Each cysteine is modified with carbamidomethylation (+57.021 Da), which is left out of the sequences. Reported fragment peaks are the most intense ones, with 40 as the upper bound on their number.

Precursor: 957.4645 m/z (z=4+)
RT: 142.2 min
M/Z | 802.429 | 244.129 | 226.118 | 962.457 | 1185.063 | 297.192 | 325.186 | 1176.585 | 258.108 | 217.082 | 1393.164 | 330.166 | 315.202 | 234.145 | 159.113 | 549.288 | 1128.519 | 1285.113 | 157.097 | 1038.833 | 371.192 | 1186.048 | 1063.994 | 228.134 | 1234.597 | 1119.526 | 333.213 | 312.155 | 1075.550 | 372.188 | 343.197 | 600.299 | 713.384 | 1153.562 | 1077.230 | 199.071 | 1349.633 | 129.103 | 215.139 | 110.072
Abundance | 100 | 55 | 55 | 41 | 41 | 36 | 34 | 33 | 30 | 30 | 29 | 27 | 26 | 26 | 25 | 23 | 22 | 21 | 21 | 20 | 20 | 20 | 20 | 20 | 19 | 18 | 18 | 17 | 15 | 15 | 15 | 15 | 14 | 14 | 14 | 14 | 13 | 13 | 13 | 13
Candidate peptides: {"VGSVQELSELSETVLETLHDAM(ox)HETLCPGVTDVSK": "99%"}
Chemical formula: C161H264N42O61S2 | Precursor error: +0.0 ppm | Intensity explained: 89% | Bonds covered: 20 of 34 | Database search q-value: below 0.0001 | Species: Mus musculus | Precursor neutral mass: 3825.829 Da
Labelled peaks: H immonium at 110.072, a2 at 129.103, b2 at 157.097, internal SE-H2O at 199.071, internal TL at 215.139, internal SE at 217.082, b3-H2O at 226.118, internal VQ at 228.134, y2 at 234.145, b3 at 244.129, internal QE at 258.108, internal ELS-H2O at 312.155, y3-H2O at 315.202, b4-H2O at 325.186, internal ELS at 330.166, y3 at 333.213, b4 at 343.197, internal QEL at 371.192, internal GSVQ at 372.188, y5 at 549.288, b6 at 600.299, b7 at 713.384, y8 at 802.429, y9 at 962.457, y28³⁺ at 1038.833, y19²⁺ at 1063.994, y10 at 1075.550, y30³⁺ at 1119.526, y20²⁺ at 1128.519, y11 at 1176.585, y21²⁺ at 1185.063, y22²⁺ at 1234.597, y23²⁺ at 1285.113, y24²⁺ at 1349.633, y25²⁺ at 1393.164

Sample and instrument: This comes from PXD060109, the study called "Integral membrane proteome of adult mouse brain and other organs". Derived from Mus musculus. The sample: genotype: wild type; material: spleen; extract: integral membrane fraction (carbonate-extracted); time: adult. The protease here was trypsin.